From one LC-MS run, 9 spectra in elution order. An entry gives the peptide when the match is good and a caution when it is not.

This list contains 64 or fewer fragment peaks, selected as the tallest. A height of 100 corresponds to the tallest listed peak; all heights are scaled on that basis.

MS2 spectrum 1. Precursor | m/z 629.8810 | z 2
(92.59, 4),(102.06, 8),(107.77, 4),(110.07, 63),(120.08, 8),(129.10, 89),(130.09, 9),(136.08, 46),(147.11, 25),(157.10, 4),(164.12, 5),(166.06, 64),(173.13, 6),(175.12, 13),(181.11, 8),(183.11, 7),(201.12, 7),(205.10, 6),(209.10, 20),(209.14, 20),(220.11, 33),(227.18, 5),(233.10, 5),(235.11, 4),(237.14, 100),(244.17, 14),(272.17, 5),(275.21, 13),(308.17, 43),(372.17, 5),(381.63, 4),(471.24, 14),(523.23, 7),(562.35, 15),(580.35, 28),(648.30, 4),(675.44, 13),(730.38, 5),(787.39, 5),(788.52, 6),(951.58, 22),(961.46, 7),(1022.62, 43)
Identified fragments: y1 at 147.11, y2 at 275.21, y5 at 562.35, y6 at 675.44, y7 at 788.52, y8 at 951.58, y9 at 1022.62, y10(2+) at 580.35, b2 at 237.14, b3 at 308.17, b4 at 471.24, y1-H2O at 129.10, y1-NH3 at 130.09, a2 at 209.14, internal IS-CO at 173.13, internal HA-CO at 181.11, internal IS-H2O at 183.11, internal IS at 201.12, internal HA at 209.10, internal II at 227.18, internal AY at 235.11, internal HAY at 372.17, immonium H at 110.07, immonium Y at 136.08
Assignment: VHAYIISSLKK, confident
Molecular formula: C59H99N15O15; Theoretical neutral mass: 1257.7445 Da; Neutral mass: 1257.747 Da

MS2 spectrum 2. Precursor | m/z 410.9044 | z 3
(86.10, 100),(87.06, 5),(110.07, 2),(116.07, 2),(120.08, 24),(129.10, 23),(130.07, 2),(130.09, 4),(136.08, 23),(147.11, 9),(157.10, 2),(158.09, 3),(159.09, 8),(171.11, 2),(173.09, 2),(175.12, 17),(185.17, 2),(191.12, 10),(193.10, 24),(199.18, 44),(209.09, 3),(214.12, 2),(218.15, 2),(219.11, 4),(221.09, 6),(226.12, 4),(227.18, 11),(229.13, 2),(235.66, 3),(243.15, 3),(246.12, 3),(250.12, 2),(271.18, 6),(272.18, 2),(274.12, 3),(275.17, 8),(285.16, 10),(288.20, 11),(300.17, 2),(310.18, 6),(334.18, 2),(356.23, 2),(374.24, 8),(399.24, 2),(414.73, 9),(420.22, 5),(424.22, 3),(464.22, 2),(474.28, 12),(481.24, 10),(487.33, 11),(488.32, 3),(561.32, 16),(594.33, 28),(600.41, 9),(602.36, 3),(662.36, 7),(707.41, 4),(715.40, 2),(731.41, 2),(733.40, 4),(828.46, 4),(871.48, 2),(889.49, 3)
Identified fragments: y1 at 175.12, y2 at 288.20, y3 at 474.28, y4 at 561.32, y5 at 662.36, y6 at 733.40, y8 at 889.49, b2 at 214.12, b4 at 399.24, y1-NH3 at 158.09, y2-NH3 at 271.18, y3-NH3(2+) at 229.13, y8-H2O at 871.48, b4-H2O(2+) at 191.12, internal NKG at 300.17, internal KGVA at 356.23, immonium L/I at 86.10, immonium N at 87.06, immonium W at 159.09
Assignment: VNKGVATSWLR, confident
Molecular formula: C55H91N17O15; Theoretical neutral mass: 1229.6881 Da; Taxon: Mus musculus; Neutral mass: 1229.691 Da

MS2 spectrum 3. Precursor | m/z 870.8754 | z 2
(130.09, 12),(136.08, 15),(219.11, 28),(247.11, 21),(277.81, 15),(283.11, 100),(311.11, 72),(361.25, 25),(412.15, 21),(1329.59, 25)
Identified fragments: y3 at 361.25, y11 at 1329.59, b2 at 311.11, b3 at 412.15, y1-NH3 at 130.09, b2-CH4SO at 247.11, a2 at 283.11, immonium Y at 136.08
Assignment: M[Oxidation]YTSSDC[Carbamidomethyl]QYEVTIK, tentative
Neutral mass: 1739.736 Da

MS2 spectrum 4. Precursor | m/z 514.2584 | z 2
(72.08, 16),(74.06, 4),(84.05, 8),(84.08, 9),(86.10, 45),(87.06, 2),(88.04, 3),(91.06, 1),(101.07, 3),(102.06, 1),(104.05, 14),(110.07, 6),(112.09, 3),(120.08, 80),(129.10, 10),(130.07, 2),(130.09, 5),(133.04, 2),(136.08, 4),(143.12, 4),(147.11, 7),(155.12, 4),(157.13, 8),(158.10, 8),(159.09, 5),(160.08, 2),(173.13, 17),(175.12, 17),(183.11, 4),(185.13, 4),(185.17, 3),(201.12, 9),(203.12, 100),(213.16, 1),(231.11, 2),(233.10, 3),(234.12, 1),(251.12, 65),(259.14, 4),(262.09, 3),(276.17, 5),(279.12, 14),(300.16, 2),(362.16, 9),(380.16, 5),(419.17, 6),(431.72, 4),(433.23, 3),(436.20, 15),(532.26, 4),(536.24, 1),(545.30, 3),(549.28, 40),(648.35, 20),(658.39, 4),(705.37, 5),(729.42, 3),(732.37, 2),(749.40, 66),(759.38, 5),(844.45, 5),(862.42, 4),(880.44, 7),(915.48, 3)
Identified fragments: y1 at 175.12, y2 at 276.17, y3 at 436.20, y4 at 549.28, y5 at 648.35, y6 at 749.40, y7 at 880.44, b2 at 279.12, b3 at 380.16, y2-NH3 at 259.14, y3-NH3 at 419.17, y4-NH3 at 532.26, y6-NH3 at 732.37, y7-H2O at 862.42, y7-H2O(2+) at 431.72, b3-H2O at 362.16, a2 at 251.12, internal TV-CO at 173.13, internal TV-H2O at 183.11, internal VL-CO at 185.17, internal TV at 201.12, internal VL at 213.16, internal MT at 233.10, internal C[Carbamidomethyl]T at 262.09, immonium V at 72.08, immonium T at 74.06, immonium L/I at 86.10, immonium M at 104.05, immonium R-NH3 at 112.09, immonium F at 120.08, immonium C(cam) at 133.04
Assignment: FMTVLC[Carbamidomethyl]TR, confident
Molecular formula: C44H74N12O12S2; Theoretical neutral mass: 1026.4991 Da; Taxon: Mus musculus; Neutral mass: 1026.502 Da

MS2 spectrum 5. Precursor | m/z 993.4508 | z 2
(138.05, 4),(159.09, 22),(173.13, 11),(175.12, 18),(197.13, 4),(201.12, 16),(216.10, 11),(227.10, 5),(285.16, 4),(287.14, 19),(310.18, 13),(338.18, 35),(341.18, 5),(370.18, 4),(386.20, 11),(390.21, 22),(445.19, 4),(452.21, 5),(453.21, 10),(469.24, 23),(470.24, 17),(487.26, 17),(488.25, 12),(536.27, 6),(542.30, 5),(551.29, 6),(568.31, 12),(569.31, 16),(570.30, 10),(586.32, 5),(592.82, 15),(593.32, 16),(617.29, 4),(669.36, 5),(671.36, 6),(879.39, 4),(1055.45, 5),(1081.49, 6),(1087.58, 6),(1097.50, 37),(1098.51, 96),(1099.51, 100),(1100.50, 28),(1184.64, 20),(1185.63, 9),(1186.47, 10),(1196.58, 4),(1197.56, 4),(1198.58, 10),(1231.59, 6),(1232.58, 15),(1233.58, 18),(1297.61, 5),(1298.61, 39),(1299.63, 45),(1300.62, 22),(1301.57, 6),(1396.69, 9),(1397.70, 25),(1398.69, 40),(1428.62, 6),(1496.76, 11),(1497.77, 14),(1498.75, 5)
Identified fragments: y1 at 175.12, y2 at 338.18, y3 at 453.21, y8 at 1055.45, y9 at 1186.47, y11 at 1428.62, y14(2+) at 879.39, b4 at 445.19, a2 at 201.12
Assignment: LDSELKNMQDMVEDYR, fairly confident
Molecular formula: C82H132N22O31S2; Theoretical neutral mass: 1984.8870 Da; Taxon: Homo sapiens; Neutral mass: 1984.887 Da

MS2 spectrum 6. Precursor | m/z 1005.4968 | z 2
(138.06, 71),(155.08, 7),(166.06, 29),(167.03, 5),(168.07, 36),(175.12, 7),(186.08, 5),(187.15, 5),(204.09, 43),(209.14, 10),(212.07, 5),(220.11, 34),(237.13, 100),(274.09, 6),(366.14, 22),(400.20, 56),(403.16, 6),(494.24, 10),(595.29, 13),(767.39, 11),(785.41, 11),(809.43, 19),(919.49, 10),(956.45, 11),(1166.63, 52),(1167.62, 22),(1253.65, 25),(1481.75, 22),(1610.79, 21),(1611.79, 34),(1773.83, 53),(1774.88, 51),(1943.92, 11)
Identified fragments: y1 at 175.12, y4 at 494.24, y5 at 595.29, y7 at 809.43, y10 at 1166.63, y11 at 1253.65, y13 at 1481.75, y14 at 1610.79, y15 at 1773.83, b2 at 237.13, b3 at 400.20, a2 at 209.14, y14 iso1 at 1611.79
Assignment: VHYENNSPFLTITSMTR, confident
Molecular formula: C88H136N24O28S; Theoretical neutral mass: 2008.9677 Da; Taxon: Mus musculus; Neutral mass: 2008.979 Da

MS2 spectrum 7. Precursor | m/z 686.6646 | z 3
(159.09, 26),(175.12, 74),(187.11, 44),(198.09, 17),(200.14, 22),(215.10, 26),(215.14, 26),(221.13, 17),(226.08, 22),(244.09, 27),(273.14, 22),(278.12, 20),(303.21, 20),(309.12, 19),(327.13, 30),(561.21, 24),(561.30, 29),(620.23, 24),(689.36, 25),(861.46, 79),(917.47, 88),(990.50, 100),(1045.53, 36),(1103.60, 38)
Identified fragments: y1 at 175.12, y2 at 303.21, y7 at 861.46, y8 at 990.50, b2 at 244.09, b2-H2O at 226.08, b3-H2O at 327.13, internal YN at 278.12, immonium W at 159.09
Assignment: ENTFYNWLEGLC[Carbamidomethyl]VEKR, fairly confident
Molecular formula: C92H136N24O28S; Theoretical neutral mass: 2056.9677 Da; Taxon: Mus musculus; Neutral mass: 2056.972 Da

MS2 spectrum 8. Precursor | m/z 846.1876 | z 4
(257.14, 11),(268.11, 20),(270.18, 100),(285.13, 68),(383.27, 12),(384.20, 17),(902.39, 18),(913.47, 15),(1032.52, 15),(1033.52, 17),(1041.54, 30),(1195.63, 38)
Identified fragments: y11 at 1195.63, b2 at 285.13, b3 at 384.20, b8 at 913.47, b9 at 1041.54, y18-NH3(2+) at 1032.52, a2 at 257.14
Assignment: FHVDISLTQFIQEYSHLQPGDHLTDVTLK, tentative
Neutral mass: 3380.721 Da

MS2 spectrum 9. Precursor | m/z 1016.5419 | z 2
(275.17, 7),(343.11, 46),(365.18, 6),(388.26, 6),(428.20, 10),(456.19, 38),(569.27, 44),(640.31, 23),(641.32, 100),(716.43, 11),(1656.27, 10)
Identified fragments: y3 at 275.17, y4 at 388.26, y8 at 716.43, b3 at 343.11, b4 at 456.19, b5 at 569.27, b6 at 640.31, a4 at 428.20
Assignment: [Gln->pyro-Glu]-QAC[Carbamidomethyl]ILASIFETVGSALLGAK, fairly confident
Molecular formula: C91H150N22O28S; Theoretical neutral mass: 2031.0711 Da; Taxon: Mus musculus; Neutral mass: 2031.069 Da

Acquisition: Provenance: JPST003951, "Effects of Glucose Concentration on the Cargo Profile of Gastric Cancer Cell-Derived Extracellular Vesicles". The sample is from Mus musculus. The sample: strain: GAN-KP gastric cancer cells; material: extracellular vesicles from conditioned medium. Enzyme: trypsin. The experiment used Q Exactive as its mass spectrometer.